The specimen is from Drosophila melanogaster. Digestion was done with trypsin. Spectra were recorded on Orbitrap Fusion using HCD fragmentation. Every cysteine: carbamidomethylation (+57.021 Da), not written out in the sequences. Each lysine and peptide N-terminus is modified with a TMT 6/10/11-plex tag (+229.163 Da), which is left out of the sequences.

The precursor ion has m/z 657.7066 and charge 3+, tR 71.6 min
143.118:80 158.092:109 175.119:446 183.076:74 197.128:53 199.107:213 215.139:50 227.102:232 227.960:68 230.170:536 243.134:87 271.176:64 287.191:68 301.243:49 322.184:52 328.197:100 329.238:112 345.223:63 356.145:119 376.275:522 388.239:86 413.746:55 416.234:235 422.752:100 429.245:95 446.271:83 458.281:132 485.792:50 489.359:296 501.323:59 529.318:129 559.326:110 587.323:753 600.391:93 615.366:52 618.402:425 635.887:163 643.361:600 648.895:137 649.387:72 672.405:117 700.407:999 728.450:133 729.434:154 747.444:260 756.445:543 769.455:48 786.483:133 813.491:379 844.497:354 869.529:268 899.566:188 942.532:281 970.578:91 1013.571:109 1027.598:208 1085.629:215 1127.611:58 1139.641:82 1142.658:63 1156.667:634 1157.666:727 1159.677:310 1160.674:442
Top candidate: VEEIIEANPEEIK
Certainty: 99%
Modified residues: only the fixed ones | Molecular formula: C82[13C]8H149N17[15N]2O29 | Calculated mass: 1970.0978 Da | Matched intensity: 43% | Cleavages seen: 12 of 12 | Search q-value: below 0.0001 | From protein: LP10131p (Dmel\CG12009, Q9VZR6) | Protein positions: 466-478 | Organism: Drosophila melanogaster | Observed mass: 1970.098 Da | Residues the ladder does not order: none
Annotated peaks: y1 = 376.275, y2 = 489.359, y3 = 618.402, y4 = 747.444, y5 = 844.497, y5^2 = 422.752, b1 = 329.238, b2 = 458.281, b3 = 587.323, b4 = 700.407, b5 = 813.491, b6 = 942.532, b7 = 1013.571, b8 = 1127.611, y3-18 = 600.391, y4-18 = 729.434, y5-18^2 = 413.746, a1 = 301.243, a3 = 559.326, internal PEE = 356.145, whole tag = 230.170